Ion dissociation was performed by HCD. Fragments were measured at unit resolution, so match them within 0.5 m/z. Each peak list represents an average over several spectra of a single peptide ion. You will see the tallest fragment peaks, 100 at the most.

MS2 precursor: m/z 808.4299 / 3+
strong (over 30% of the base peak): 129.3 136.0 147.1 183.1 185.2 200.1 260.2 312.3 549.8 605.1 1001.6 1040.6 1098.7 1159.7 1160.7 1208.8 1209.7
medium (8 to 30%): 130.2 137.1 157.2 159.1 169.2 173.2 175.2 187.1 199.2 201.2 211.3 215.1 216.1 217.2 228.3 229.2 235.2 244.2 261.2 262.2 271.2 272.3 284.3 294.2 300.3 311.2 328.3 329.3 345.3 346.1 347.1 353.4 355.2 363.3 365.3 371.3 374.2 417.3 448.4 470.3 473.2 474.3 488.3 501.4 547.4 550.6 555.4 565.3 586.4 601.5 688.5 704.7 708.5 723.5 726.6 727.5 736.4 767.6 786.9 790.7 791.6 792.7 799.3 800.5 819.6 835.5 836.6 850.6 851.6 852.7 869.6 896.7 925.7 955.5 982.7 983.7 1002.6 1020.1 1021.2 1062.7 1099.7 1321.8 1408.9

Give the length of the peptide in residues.
It has 22 residues.

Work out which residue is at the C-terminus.
The residue is lysine (K).

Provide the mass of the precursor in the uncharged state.
Taking the proton mass 1.00728 off the m/z and then multiplying by 3 gives 2422.268 Da.

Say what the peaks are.
147.1 = y1 +K; 260.2 = y2 +L; 374.2 = y3 +N; 586.4 = y5 +IV; 723.5 = y6 +H; 836.6 = y7 +I; 1208.8 = y10 +PC[Carbamidomethyl]D; 605.1 = y10^2+; 1321.8 = y11 +L; 1408.9 = y12 +S; 200.1 = b2 +AQ; 819.6 = y7-17; 183.1 = b2-17; 311.2 = b3-17; 300.3 = a3; 1209.7 = y10 isotope

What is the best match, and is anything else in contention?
{"AQQSFAPLTASLPC[Carbamidomethyl]DIHIVNLK": "99%"}

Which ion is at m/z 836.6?
Peak at m/z 836.6, assigned y7: the last 7 residues (IHIVNLK), charge 1+.

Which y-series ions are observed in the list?
y1, y2, y3, y5, y6, y7, y10, y11 and y12.

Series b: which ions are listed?
b2.